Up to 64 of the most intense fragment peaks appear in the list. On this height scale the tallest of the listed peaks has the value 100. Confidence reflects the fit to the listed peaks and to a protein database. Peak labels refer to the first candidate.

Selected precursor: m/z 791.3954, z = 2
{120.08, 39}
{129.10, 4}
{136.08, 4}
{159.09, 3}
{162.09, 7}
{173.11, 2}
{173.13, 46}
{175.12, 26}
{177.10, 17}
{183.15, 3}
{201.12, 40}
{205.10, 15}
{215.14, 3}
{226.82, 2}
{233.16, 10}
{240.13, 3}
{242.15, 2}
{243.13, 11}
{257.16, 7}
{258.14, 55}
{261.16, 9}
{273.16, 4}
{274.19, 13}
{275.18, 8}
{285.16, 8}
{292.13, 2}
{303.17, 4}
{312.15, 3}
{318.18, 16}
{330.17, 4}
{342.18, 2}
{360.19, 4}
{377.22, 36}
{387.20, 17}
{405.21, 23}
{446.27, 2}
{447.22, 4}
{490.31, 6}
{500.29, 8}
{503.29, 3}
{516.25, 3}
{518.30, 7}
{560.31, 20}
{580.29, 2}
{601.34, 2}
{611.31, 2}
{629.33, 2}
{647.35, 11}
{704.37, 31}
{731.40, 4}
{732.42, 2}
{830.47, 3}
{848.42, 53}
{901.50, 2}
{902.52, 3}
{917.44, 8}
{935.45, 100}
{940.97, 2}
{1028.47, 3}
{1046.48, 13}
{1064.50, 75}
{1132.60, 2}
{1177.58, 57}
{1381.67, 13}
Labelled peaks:
m/z 503.29: y5
m/z 560.31: y6
m/z 704.37: y8
m/z 848.42: y10
m/z 1064.50: y12
m/z 1177.58: y13
m/z 1381.67: y15
m/z 201.12: b2
m/z 258.14: b3
m/z 405.21: b4
m/z 518.30: b5
m/z 647.35: b6
m/z 935.45: b10
m/z 129.10: y1-H2O
m/z 1046.48: y12-H2O
m/z 580.29: y13-H2O(2+)
m/z 240.13: b3-H2O
m/z 387.20: b4-H2O
m/z 500.29: b5-H2O
m/z 629.33: b6-H2O
m/z 917.44: b10-H2O
m/z 173.13: a2
m/z 490.31: a5
m/z 177.10: internal GF-CO
m/z 205.10: internal GF
m/z 318.18: internal LGF
m/z 330.17: internal LES
m/z 120.08: imm F
Suggested sequence: SLGFLESGSGSGGGT(fo)LK
Confidence in the match: 85%
Modified residues: formylation on T15
Calculated mass: 1580.7682 Da
Matched intensity: 77%
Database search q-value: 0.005
Species: Mus musculus
Order not fixed by the main ion series: S1-L2, G8-S9, G13-K17

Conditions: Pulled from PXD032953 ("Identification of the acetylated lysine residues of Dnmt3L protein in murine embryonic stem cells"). Taxon: Mus musculus. FLAG-Dnmt3L immunoprecipitation from mouse ES cells; SDS-PAGE band near 50 kDa excised, reduced, alkylated, trypsin/LysC in-gel digest; nano-LC C18 200 min gradient; Q Exactive Plus DDA top 20, HCD. The sample: strain: embryonic stem cells; material: FLAG immunoprecipitate, gel band near 50 kDa; extract: anti-FLAG immunoprecipitation, in-gel trypsin/LysC digest. Digested with trypsin.